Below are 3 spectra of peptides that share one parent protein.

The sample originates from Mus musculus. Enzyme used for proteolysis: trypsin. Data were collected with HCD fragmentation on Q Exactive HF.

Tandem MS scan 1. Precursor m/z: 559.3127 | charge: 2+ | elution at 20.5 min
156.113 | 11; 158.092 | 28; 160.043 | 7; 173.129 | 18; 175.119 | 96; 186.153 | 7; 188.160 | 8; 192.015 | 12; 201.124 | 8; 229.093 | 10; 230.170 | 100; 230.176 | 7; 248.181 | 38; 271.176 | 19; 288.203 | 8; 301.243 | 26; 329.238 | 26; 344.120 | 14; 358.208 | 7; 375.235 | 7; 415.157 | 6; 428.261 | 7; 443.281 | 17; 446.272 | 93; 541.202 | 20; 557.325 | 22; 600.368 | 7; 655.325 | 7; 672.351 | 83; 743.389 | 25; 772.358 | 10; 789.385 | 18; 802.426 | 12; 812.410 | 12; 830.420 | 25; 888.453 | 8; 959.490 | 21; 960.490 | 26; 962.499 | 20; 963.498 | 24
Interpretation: (tmt)-VNNDASLR
Certainty: very strong, 99%
Alternatives: none close
Peak labels:
mz,ion
158.09,y1-NH3
173.13,internal SL-CO
175.12,y1
201.12,internal SL
229.09,internal NN
230.17,intact tag
271.18,y2-NH3
288.20,y2
301.24,a1
329.24,b1
344.12,internal NND
358.21,y3-NH3
375.24,y3
415.16,internal NNDA
428.26,y4-H2O
443.28,b2
446.27,y4
557.33,b3
655.33,b4-NH3
672.35,b4
743.39,b5
772.36,y7-NH3
789.39,y7
802.43,a6
812.41,b6-H2O
830.42,b6

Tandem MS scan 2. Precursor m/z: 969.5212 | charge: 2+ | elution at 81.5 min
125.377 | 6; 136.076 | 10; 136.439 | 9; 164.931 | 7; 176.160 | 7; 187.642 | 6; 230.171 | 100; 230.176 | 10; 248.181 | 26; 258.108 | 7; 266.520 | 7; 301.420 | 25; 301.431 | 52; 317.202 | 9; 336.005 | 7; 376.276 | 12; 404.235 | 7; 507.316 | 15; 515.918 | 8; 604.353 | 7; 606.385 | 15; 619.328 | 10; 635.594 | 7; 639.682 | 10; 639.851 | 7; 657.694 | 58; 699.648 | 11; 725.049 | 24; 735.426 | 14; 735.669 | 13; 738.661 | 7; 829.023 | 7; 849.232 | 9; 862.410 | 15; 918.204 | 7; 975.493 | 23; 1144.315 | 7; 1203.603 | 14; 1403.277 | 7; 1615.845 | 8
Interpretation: (tmt)-SSSQENLLDEVMK(tmt)
Certainty: very strong, 99%
Alternatives: none close
Peak labels:
mz,ion
230.17,intact tag
317.20,b1
376.28,y1
404.24,b2
507.32,y2
606.39,y3
619.33,b4
735.43,y4
862.41,b6
975.49,b7
1203.60,b9

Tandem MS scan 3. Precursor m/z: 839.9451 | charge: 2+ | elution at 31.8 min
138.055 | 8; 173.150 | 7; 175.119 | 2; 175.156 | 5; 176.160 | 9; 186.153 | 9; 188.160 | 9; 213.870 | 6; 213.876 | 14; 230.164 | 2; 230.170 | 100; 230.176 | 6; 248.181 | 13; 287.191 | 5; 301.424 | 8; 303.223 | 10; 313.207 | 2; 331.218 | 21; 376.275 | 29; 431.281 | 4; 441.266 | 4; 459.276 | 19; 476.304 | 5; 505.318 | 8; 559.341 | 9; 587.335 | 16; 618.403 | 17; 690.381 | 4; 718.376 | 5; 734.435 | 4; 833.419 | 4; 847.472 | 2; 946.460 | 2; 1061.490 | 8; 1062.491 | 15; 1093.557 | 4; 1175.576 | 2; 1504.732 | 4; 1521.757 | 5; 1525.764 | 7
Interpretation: (tmt)-TQQMNNDLEK(tmt)
Certainty: very strong, 99%
Alternatives: none close
Peak labels:
mz,ion
230.17,intact tag
303.22,a1
331.22,b1
376.28,y1
431.28,a2
441.27,b2-H2O
459.28,b2
505.32,y2
559.34,a3
587.34,b3
618.40,y3
690.38,a4
718.38,b4
847.47,y5
946.46,b6
1061.49,b7

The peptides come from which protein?
Girdin (Ccdc88a, Q5SNZ0).